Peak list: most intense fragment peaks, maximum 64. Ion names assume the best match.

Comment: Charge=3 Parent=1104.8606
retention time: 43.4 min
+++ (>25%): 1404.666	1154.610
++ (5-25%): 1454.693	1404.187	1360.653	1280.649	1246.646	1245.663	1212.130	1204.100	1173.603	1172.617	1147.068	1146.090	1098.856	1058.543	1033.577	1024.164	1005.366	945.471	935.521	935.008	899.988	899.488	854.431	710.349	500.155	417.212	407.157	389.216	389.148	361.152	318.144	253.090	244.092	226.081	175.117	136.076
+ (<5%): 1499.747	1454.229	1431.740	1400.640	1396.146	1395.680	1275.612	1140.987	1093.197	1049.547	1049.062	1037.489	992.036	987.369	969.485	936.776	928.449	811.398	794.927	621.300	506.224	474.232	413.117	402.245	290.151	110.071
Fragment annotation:
175.117 y1
402.245 y4
1033.577 y9
1245.663 y11
1431.740 y12
899.488 y15 2+
935.008 y16 2+
992.036 y17 2+
1049.062 y18 2+
1154.610 y20 2+
1212.130 y21 2+
1280.649 y22 2+
1360.653 y23 2+
1404.187 y24 2+
244.092 b2
407.157 b3
506.224 b4
1005.366 b8
1146.090 y20-NH3 2+
1395.680 y24-NH3 2+
226.081 b2-H2O
389.148 b3-H2O
987.369 b8-H2O
1098.856 prec-H2O 3+
500.155 int(SC[+57.0215]HD)
110.071 imm. H
136.076 imm. Y
899.988 y15 2+ M+1
Sequences that fit: {"ENYVSC[+57.0215]HDPNNNAPLRWPDVQYQILGGR": "high"}
Modifications: carbamidomethylation on C6
Chemical formula: C144H214N44O45S
Theoretical neutral mass: 3311.5530 Da
Precursor error: +2.1 ppm
Share of listed intensity explained: 62%
Bonds covered: 16 of 27
Neutral mass: 3311.560 Da

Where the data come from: Recorded for this sample: run type: standard. Fragmentation was done with HCD. These are synthetic peptides, not a digest.